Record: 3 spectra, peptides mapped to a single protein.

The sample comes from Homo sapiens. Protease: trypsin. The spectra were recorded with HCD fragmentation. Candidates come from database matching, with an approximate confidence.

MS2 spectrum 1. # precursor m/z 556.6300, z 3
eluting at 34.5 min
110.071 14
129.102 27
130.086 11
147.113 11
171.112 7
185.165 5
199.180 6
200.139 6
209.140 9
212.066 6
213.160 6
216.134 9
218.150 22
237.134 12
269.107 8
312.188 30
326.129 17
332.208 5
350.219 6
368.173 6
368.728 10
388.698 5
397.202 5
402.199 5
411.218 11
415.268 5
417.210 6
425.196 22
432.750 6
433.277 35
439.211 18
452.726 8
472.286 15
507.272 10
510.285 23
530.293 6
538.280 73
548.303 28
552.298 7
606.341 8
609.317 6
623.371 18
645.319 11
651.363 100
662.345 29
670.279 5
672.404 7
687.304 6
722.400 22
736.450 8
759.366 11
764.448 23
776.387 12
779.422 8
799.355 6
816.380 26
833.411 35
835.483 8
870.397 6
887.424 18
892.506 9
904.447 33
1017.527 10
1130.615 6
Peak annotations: 147.113: y1 +K, 218.150: y2 +A, 433.277: y4 +SK, 548.303: y5 +D, 662.345: y6 +N, 776.387: y7 +N, 388.698: y7²⁺, 833.411: y8 +G, 417.210: y8²⁺, 904.447: y9 +A, 452.726: y9²⁺, 1017.527: y10 +I, 1130.615: y11 +I, 171.112: b2 +LG, 439.211: b4 +MH, 538.280: b5 +V, 651.363: b6 +I, 764.448: b7 +I, 835.483: b8 +A, 892.506: b9 +G, 129.102: y1-H2O, 130.086: y1-NH3, 200.139: y2-H2O, 415.268: y4-H2O, 530.293: y5-H2O, 645.319: y6-NH3, 759.366: y7-NH3, 816.380: y8-NH3, 887.424: y9-NH3, 606.341: y12-H2O²⁺, 411.218: a4, 510.285: a5, 623.371: a6, 736.450: a7, 185.165: VI-CO internal, 209.140: HV-CO internal, 213.160: VI internal, 216.134: SK internal, 237.134: HV internal, 269.107: MH internal, 326.129: GMH internal, 350.219: HVI internal, 368.173: MHV internal, 402.199: DSKA internal, 425.196: GMHV internal, 110.071: Imm-H
Proposed peptides: {"LGMHVIIAGNNDSKAK": 0.90}

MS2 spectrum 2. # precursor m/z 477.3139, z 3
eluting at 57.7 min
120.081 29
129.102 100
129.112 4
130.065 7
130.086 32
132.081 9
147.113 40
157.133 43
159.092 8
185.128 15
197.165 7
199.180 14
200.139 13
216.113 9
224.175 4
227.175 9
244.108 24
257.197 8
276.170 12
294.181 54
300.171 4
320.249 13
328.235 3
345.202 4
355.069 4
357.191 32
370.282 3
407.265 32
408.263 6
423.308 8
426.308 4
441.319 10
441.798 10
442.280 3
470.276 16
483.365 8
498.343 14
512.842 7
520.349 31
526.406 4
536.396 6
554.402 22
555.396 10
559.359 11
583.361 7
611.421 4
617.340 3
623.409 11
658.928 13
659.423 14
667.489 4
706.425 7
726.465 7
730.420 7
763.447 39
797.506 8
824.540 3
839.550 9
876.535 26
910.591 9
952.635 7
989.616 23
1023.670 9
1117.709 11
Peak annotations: 147.113: y1 +K, 294.181: y2 +F, 407.265: y3 +L, 520.349: y4 +L, 706.425: y5 +W, 763.447: y6 +G, 876.535: y7 +L, 989.616: y8 +L, 1117.709: y9 +K, 559.359: y9²⁺, 623.409: y10²⁺ +K, 658.928: y11²⁺ +A, 185.128: b2 +LA, 441.319: b4 +KK, 554.402: b5 +L, 667.489: b6 +L, 910.591: b8 +GW, 1023.670: b9 +L, 129.102: y1-H2O, 130.086: y1-NH3, 276.170: y2-H2O, 345.202: y5-NH3²⁺, 423.308: b4-H2O, 536.396: b5-H2O, 157.133: a2, 526.406: a5, 199.180: LL-CO internal, 200.139: AK internal, 216.113: GW-CO internal, 227.175: LL internal, 244.108: GW internal, 257.197: KK internal, 300.171: WL internal, 328.235: AKK internal, 357.191: LGW internal, 370.282: KKL internal, 470.276: LLGW internal, 483.365: KKLL internal, 120.081: Imm-F, 159.092: Imm-W
Proposed peptides: {"LAKKLLGWLLFK": 0.99}

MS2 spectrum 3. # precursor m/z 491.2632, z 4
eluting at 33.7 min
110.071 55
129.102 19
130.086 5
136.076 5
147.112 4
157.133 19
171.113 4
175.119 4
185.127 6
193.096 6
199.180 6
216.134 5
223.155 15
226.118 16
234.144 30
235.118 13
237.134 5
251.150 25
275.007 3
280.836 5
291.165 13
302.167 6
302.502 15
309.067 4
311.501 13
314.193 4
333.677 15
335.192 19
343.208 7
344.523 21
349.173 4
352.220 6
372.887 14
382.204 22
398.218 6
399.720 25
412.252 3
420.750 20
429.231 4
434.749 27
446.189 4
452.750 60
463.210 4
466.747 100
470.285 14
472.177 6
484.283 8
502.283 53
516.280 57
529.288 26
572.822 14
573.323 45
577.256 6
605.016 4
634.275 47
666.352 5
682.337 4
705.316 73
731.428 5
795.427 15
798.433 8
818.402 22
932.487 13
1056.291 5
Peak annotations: 147.112: y1 +K, 234.144: y2 +S, 349.173: y3 +D, 463.210: y4 +N, 577.256: y5 +N, 634.275: y6 +G, 705.316: y7 +A, 818.402: y8 +I, 251.150: b2 +HL, 795.427: b7, 398.218: b7²⁺, 932.487: b8 +H, 466.747: b8²⁺, 311.501: b8³⁺, 516.280: b9²⁺ +V, 344.523: b9³⁺, 572.822: b10²⁺ +I, 129.102: y1-H2O, 130.086: y1-NH3, 216.134: y2-H2O, 446.189: y4-NH3, 731.428: b7-CH4SO, 798.433: b15-H2O²⁺, 223.155: a2, 157.133: LA-CO internal, 171.113: LG internal, 185.127: LA internal, 237.134: HV internal, 110.071: Imm-H
Proposed peptides: {"HLARLGM[+15.9949]HVIIAGNNDSK": 0.99}

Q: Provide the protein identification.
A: Polyprenol dehydrogenase (DHRSX, Q8N5I4).

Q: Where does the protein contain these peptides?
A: HLARLGMHVIIAGNNDSK (62-79), LGMHVIIAGNNDSKAK (66-81), LAKKLLGWLLFK (257-268).

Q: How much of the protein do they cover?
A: Out of 330 residues, 32; that is 10%.